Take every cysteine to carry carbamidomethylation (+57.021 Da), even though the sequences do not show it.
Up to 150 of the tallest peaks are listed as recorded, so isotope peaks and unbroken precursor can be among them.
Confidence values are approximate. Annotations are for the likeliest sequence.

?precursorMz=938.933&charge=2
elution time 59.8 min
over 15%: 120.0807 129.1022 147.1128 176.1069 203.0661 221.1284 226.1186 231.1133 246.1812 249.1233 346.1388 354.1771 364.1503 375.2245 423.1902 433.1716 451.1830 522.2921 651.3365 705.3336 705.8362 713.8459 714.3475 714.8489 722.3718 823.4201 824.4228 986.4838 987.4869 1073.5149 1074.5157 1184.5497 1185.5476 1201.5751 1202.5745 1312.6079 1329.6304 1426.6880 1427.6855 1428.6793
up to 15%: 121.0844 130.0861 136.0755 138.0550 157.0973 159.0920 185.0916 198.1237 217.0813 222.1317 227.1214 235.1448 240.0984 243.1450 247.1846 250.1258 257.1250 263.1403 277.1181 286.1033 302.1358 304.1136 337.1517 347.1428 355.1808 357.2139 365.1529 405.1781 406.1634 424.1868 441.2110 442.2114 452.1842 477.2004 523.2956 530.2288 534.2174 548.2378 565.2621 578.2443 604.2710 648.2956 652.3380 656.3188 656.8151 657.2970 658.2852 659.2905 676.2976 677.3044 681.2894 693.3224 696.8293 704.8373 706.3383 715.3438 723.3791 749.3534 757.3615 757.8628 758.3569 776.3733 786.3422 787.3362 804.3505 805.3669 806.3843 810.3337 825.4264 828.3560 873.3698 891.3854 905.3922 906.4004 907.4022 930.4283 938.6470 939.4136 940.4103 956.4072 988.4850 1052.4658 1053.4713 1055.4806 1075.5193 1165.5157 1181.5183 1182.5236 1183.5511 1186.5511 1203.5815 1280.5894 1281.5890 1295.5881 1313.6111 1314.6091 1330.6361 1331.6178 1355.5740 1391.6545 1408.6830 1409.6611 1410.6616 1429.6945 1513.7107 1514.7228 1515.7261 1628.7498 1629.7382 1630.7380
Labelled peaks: 147.1128 (y1); 246.1812 (y2); 375.2245 (y3); 522.2921 (y4); 651.3365 (y5); 722.3718 (y6); 823.4201 (y7); 986.4838 (y8); 1073.5149 (y9); 1201.5751 (y10); 1329.6304 (y11); 1426.6880 (y12); 713.8459 (y12^2); 1513.7107 (y13); 757.3615 (y13^2); 1628.7498 (y14); 249.1233 (b2); 364.1503 (b3); 451.1830 (b4); 548.2378 (b5); 676.2976 (b6); 804.3505 (b7); 891.3854 (b8); 1355.5740 (b12); 129.1022 (y1-H2O); 130.0861 (y1-NH3); 357.2139 (y3-H2O); 1184.5497 (y10-NH3); 1312.6079 (y11-NH3); 656.3188 (y11-H2O^2); 1408.6830 (y12-H2O); 1409.6611 (y12-NH3); 704.8373 (y12-H2O^2); 231.1133 (b2-H2O); 346.1388 (b3-H2O); 433.1716 (b4-H2O); 530.2288 (b5-H2O); 658.2852 (b6-H2O); 786.3422 (b7-H2O); 873.3698 (b8-H2O); 221.1284 (a2); 423.1902 (a4); 648.2956 (a6); 157.0973 (int(SP-CO)); 185.0916 (int(SP)); 198.1237 (int(PQ-CO)); 203.0661 (int(DS)); 217.0813 (int(TD)); 226.1186 (int(PQ)); 257.1250 (int(QQ)); 277.1181 (int(EF)); 286.1033 (int(TDS-H2O)); 302.1358 (int(TAE)); 304.1136 (int(TDS)); 354.1771 (int(PQQ)); 406.1634 (int(EFE)); 441.2110 (int(SPQQ)); 477.2004 (int(AEFE)); 604.2710 (int(PQQSY)); 120.0807 (immonium F); 136.0755 (immonium Y); 121.0844 (immonium F M+1); 222.1317 (a2 M+1); 227.1214 (int(PQ) M+1); 247.1846 (y2 M+1); 250.1258 (b2 M+1); 347.1428 (b3-H2O M+1); 355.1808 (int(PQQ) M+1); 365.1529 (b3 M+1); 442.2114 (int(SPQQ) M+1); 452.1842 (b4 M+1); 523.2956 (y4 M+1); 652.3380 (y5 M+1); 656.8151 (y11-H2O^2 M+1); 659.2905 (b6-H2O M+1); 677.3044 (b6 M+1); 714.3475 (y12^2 M+1); 714.8489 (y12^2 M+2); 723.3791 (y6 M+1); 757.8628 (y13^2 M+1); 824.4228 (y7 M+1); 825.4264 (y7 M+2); 987.4869 (y8 M+1); 988.4850 (y8 M+2); 1074.5157 (y9 M+1); 1075.5193 (y9 M+2); 1185.5476 (y10-NH3 M+1); 1186.5511 (y10-NH3 M+2); 1202.5745 (y10 M+1); 1203.5815 (y10 M+2); 1313.6111 (y11-NH3 M+1); 1314.6091 (y11-NH3 M+2); 1330.6361 (y11 M+1); 1410.6616 (y12-NH3 M+1); 1427.6855 (y12 M+1); 1428.6793 (y12 M+2); 1429.6945 (y12 M+3); 1514.7228 (y13 M+1); 1515.7261 (y13 M+2)
Assignment: FTDSPQQSYTAEFEVK
Probability correct: 0.99
Mods: none
Formula: C84H121N19O30
Theoretical neutral mass: 1875.8527 Da
Explained intensity: 84%
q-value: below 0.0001
Taxon: Dicentrarchus labrax
Order not shown by the fragments: F1-T2

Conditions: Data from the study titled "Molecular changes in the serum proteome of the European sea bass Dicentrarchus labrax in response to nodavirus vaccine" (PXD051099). Species: Dicentrarchus labrax. Experimental condition: material: blood serum. The enzyme used for digestion was trypsin. Acquired on Orbitrap Exploris 480.